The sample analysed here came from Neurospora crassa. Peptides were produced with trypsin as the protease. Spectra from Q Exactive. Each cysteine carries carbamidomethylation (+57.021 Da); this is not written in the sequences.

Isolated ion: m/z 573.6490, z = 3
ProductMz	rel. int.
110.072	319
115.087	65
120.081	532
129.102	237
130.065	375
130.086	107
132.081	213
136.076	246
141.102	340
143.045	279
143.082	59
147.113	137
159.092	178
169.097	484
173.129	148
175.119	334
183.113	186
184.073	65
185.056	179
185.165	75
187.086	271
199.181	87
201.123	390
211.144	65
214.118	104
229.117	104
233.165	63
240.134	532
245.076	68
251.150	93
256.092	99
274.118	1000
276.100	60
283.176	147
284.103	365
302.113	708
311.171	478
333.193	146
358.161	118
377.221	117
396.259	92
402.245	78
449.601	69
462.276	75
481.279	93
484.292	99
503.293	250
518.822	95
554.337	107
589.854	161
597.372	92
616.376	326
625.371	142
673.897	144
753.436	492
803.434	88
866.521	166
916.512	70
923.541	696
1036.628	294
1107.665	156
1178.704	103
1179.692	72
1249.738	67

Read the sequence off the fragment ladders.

Precursor m/z 573.6490, charge 3+, neutral mass 1717.925 Da.

y ladder, read from the C-terminal end, beginning with water plus a proton (19.018):
y1 175.119: +156.101 = R
y3 402.245: +227.126 = possibly A + R, or L/I + N, or Q + V
y4 503.293: +101.048 = T
y5 616.376: +113.083 = L/I
y6 753.436: +137.060 = H
y7 866.521: +113.085 = L/I
y8 923.541: +57.020 = G
y9 1036.628: +113.087 = L/I
y10 1107.665: +71.037 = A
y11 1178.704: +71.039 = A
y12 1249.738: +71.034 = A
Final y -> MH+: 469.19 = a gap (residues unknown)

The steps fix [469.19 Da]AAALGLHLT[227.126 Da]R, where a mass stands for residues that they leave open. L stands for leucine or isoleucine, which have the same mass.

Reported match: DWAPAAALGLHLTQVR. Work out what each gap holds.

DWAP weighs 469.196, for the gap of 469.19.
QV weighs 227.127, for the gap of 227.126.
Peptide mass: 1717.926 Da (calculated).

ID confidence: almost certain
Peak assignments: 175.119 = y1 | 402.245 = y3 | 503.293 = y4 | 616.376 = y5 | 753.436 = y6 | 377.221 = y6++ | 866.521 = y7 | 923.541 = y8 | 462.276 = y8++ | 1036.628 = y9 | 518.822 = y9++ | 1107.665 = y10 | 554.337 = y10++ | 1178.704 = y11 | 589.854 = y11++ | 1249.738 = y12 | 625.371 = y12++ | 673.897 = y13++ | 449.601 = y13+++ | 302.113 = b2 | 284.103 = b2-H2O | 274.118 = a2 | 115.087 = AA-CO internal | 141.102 = AP-CO internal | 143.082 = AA internal | 169.097 = AP internal | 214.118 = AAA internal | 240.134 = APA internal | 251.150 = LH internal | 311.171 = APAA internal | 481.279 = PAAALG internal | 110.072 = imm. H | 159.092 = imm. W